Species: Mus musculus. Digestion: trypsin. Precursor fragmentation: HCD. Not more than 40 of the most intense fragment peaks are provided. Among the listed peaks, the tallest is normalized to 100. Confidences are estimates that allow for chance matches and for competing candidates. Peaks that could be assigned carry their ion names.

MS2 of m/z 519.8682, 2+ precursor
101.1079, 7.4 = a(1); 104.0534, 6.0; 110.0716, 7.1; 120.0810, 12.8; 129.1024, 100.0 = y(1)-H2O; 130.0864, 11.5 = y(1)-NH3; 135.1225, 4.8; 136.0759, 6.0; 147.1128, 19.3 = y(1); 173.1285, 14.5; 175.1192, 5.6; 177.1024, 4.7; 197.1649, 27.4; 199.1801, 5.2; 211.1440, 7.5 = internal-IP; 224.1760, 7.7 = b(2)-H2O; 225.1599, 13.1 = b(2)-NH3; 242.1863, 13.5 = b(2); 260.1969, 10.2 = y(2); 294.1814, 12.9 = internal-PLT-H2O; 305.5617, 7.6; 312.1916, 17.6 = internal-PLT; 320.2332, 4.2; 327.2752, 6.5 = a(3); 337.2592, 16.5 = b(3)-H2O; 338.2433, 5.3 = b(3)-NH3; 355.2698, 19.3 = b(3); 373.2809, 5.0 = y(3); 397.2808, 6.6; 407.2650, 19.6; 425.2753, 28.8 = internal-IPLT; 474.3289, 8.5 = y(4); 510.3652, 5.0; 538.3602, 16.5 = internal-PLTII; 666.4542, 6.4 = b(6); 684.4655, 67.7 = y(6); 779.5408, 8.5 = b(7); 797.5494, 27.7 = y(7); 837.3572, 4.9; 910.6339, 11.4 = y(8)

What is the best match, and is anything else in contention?
KLIPLTIIK [near certain, 99%]

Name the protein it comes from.
ABI family member 3 binding protein (Abi3bp, A0A338P6S8), residues 238 to 246.